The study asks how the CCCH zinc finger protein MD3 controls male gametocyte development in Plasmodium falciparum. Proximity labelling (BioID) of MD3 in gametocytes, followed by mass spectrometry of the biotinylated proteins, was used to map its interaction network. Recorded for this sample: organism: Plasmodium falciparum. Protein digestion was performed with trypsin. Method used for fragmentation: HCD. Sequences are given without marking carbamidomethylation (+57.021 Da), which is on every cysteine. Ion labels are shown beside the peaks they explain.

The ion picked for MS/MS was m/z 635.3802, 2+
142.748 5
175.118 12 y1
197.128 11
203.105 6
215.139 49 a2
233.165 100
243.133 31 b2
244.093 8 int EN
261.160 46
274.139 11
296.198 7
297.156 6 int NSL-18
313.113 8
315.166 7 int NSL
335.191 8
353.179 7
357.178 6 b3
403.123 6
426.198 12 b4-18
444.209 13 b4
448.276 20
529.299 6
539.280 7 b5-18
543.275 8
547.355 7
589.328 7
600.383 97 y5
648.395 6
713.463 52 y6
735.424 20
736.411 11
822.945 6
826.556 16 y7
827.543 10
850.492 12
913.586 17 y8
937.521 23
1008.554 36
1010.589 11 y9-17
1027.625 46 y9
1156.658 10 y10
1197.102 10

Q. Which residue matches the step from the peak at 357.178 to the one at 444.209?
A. Measured gap 87.031 versus residue mass 87.032: a match to serine (S).

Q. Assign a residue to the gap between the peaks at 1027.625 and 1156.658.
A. Here the gap is 129.033, a match for glutamate (E) with its residue mass of 129.043.

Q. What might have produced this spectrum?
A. IENSLLPSLKR
Probability correct: 0.99
Also possible: none close